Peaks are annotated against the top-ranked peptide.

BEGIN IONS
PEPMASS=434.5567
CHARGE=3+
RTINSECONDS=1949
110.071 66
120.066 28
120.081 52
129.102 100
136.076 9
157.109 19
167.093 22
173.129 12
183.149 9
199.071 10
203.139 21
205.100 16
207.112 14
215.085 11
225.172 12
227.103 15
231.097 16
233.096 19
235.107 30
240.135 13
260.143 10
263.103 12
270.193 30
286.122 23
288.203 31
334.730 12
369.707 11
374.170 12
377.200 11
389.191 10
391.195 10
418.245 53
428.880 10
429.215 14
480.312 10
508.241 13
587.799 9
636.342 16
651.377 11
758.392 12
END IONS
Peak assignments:
* 120.07 = y1+
* 377.20 = y3+
* 508.24 = y4+
* 636.34 = y5+
* 391.20 = b3+
* 231.10 = y2-H2O+
* 227.10 = b2-NH3+
* 374.17 = b3-NH3+
* 428.88 = precursor-NH3+++
* 120.08 = Imm-F
* 429.22 = precursor-NH3+++ iso1
Peptide candidates:
  KDFFQKMKET	high, 99%
PTMs: none; Monoisotopic mass: 1300.6486 Da; Cleavages seen: 5 of 9; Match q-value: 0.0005; Protein: Glyoxylate reductase/hydroxypyruvate reductase (GRHPR, Q9UBQ7); Location: 228-237; Taxon: Homo sapiens; Order taken from the database: K1-F3, F4-Q5, K8-E9

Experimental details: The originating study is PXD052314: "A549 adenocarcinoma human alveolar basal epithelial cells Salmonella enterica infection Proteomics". Organisms in this study: Escherichia coli and Homo sapiens. Sample details: strain: A549; material: cells. Data were acquired on peptides that had not been treated with a protease. The instrument was Orbitrap Exploris 480, and the fragmentation method was HCD.